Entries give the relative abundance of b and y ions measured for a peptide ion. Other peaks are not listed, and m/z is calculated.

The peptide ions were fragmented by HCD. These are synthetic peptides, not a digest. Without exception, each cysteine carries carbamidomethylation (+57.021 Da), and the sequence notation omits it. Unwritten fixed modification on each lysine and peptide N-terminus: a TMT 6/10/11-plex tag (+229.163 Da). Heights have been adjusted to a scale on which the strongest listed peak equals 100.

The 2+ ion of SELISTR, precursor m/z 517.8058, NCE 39
175.119 83 y1+
276.167 10 y2+
317.202 13 b1+
363.199 11 y3+
446.245 56 b2+
476.283 8 y4+
559.329 100 b3+
589.367 25 y5+
672.413 47 b4+
718.409 9 y6+
759.445 22 b5+

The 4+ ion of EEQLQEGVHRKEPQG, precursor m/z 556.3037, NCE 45
204.098 3 y2+
301.151 12 y3+
359.213 42 b1+
472.280 4 y6++
488.255 88 b2+
540.809 12 y7++
590.343 6 y8++
616.314 100 b3+
618.854 31 y9++
683.375 28 y10++
729.398 17 b4+
747.405 9 y11++
787.451 5 y5+
803.947 1 y12++
857.457 2 b5+

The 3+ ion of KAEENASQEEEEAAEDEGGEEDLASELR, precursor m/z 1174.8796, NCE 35
175.119 26 y1+
288.203 42 y2+
294.218 4 b1++
329.736 3 b2++
394.258 13 b3++
417.246 7 y3+
458.779 20 b4++
504.278 21 y4+
515.800 45 b5++
551.319 42 b6++
575.315 25 y5+
587.428 21 b1+
594.835 46 b7++
658.465 8 b2+
658.864 59 b8++
688.399 83 y6+
723.385 95 b9++
787.508 11 b3+
787.907 100 b10++
803.426 25 y7+
852.428 89 b11++
916.550 15 b4+
916.949 94 b12++
932.468 25 y8+
952.468 44 b13++
987.986 14 b14++
1030.593 33 b5+
1052.508 7 b15++
1061.511 11 y9+
1101.630 29 b6+
1110.021 12 b16++
1118.532 23 y10+
1175.554 89 y11+
1188.662 26 b7+
1203.053 1 b18++
1231.564 1 b19++
1296.085 1 b20++
1304.596 55 y12+
1316.721 17 b8+
1418.120 2 b22++
1419.623 48 y13+
1445.764 14 b9+
1548.666 34 y14+
1574.806 9 b10+
1619.703 42 y15+
1674.760 3 b27++
1690.740 28 y16+
1703.849 5 b11+
1819.783 10 y17+
1832.891 5 b12+
1903.929 2 b13+
1948.825 6 y18+

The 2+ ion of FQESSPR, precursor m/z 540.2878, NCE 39
175.119 75 y1+
272.172 41 y2+
359.204 12 y3+
377.239 50 b1+
446.236 100 y4+
505.297 53 b2+
575.278 20 y5+
634.340 84 b3+
703.337 48 y6+
721.372 58 b4+
808.404 89 b5+

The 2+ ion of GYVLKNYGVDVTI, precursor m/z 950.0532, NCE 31
233.150 3 y2+
287.192 2 b1+
450.255 4 b2+
549.323 5 b3+
567.358 6 b6++
648.889 9 b7++
662.407 4 b4+
677.400 10 b8++
726.934 19 b9++
784.448 100 b10++
833.982 46 b11++
884.506 30 b12++
1019.665 2 b5+
1133.708 2 b6+
1237.699 2 y9+
1296.772 1 b7+
1350.783 1 y10+

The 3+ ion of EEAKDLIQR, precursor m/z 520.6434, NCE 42
175.119 11 y1+
303.178 2 y2+
359.213 9 b1+
416.262 25 y3+
458.779 14 b4++
488.255 13 b2+
501.319 2 y6++
516.292 100 b5++
529.346 29 y4+
536.837 5 y7++
572.834 18 b6++
601.359 6 y8++
629.376 2 b7++
644.373 4 y5+

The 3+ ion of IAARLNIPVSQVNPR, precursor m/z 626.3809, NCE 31
175.119 13 y1+
272.172 27 y2+
321.218 27 b4++
343.254 16 b1+
377.760 4 b5++
386.215 7 y3+
414.291 8 b2+
434.782 41 b6++
448.751 37 y8++
491.324 49 b7++
539.850 12 b8++
589.385 30 b9++
613.342 7 y5+
632.901 22 b10++
696.930 65 b11++
700.374 42 y6+
746.464 36 b12++
767.944 30 y14++
799.442 14 y7+
803.486 64 b13++
868.557 4 b6+
896.495 100 y8+
981.641 5 b7+
1009.579 5 y9+
1123.622 4 y10+

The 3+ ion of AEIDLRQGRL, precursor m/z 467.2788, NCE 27
315.196 10 y5++
371.738 100 y6++
429.251 1 y7++
430.250 6 b2+
473.283 1 y4+
485.793 2 y8++
658.361 32 b4+

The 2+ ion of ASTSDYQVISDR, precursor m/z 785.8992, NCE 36
175.119 85 y1+
290.146 5 y2+
301.207 31 b1+
377.178 10 y3+
388.239 12 b2+
489.287 11 b3+
490.262 8 y4+
576.319 8 b4+
589.330 7 y5+
691.346 100 b5+
717.389 6 y6+
854.409 23 b6+
880.452 77 y7+
982.468 46 b7+
995.479 7 y8+
1081.536 33 b8+
1082.511 15 y9+
1183.559 11 y10+
1194.620 11 b9+
1270.591 28 y11+
1281.652 3 b10+
1396.679 25 b11+

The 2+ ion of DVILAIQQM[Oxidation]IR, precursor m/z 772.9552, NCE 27
175.119 3 y1+
345.197 3 b1+
444.266 4 b2+
557.350 4 b3+
670.434 3 b4+
691.356 1 y5+
741.471 100 b5+
804.440 1 y6+
854.555 2 b6+
875.477 2 y7+
988.561 2 y8+
1101.645 1 y9+

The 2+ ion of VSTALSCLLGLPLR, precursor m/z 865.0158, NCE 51
175.119 84 y1+
288.203 4 y2+
329.239 61 b1+
385.256 30 y3+
416.271 45 b2+
498.340 5 y4+
517.318 51 b3+
555.361 7 y5+
588.355 100 b4+
668.445 4 y6+
701.440 41 b5+
781.529 4 y7+
788.472 22 b6+
941.560 2 y8+
948.502 12 b7+
1028.592 3 y9+
1061.586 2 b8+
1212.713 1 y11+